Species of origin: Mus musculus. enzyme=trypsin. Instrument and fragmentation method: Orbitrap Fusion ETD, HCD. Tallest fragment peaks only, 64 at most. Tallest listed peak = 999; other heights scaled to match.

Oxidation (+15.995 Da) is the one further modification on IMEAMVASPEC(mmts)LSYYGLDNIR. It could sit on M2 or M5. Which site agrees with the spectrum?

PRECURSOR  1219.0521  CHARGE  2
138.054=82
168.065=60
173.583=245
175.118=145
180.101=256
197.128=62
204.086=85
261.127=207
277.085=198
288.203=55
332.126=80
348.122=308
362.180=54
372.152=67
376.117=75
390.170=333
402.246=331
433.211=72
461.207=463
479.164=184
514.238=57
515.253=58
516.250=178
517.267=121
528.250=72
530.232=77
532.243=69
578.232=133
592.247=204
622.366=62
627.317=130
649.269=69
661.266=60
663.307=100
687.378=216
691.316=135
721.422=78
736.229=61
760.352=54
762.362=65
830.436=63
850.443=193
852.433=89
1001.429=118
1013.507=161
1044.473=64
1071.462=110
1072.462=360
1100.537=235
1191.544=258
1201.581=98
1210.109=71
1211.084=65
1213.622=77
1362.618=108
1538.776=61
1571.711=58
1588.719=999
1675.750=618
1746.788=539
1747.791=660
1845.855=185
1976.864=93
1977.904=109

M2 fits b2 at 261.127, b3 at 390.170 and b4 at 461.207; the alternative, M5, fails to. Modified at M2: IM(ox)EAMVASPEC(mmts)LSYYGLDNIR.

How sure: 99%
Fragment matches: y13 1588.719 | y15 iso1 1747.791 | y14 1675.750 | y15 1746.788 | b4 461.207 | b3 390.170 | y3 402.246 | int M(ox)EA 348.122 | y9 1100.537 | y6 687.378 | b2 261.127 | b5 592.247 | int M(ox)E 277.085 | y7 850.443 | y16 1845.855 | int M(ox)EAM 479.164 | y8 1013.507 | y1 175.118 | b6 691.316 | b6-CH4SO 627.317 | y11 1362.618 | int EAM 332.126 | y10 1213.622 | a4 433.211 | b5-CH4SO 528.250 | b2-CH4SO 197.128 | y2 288.203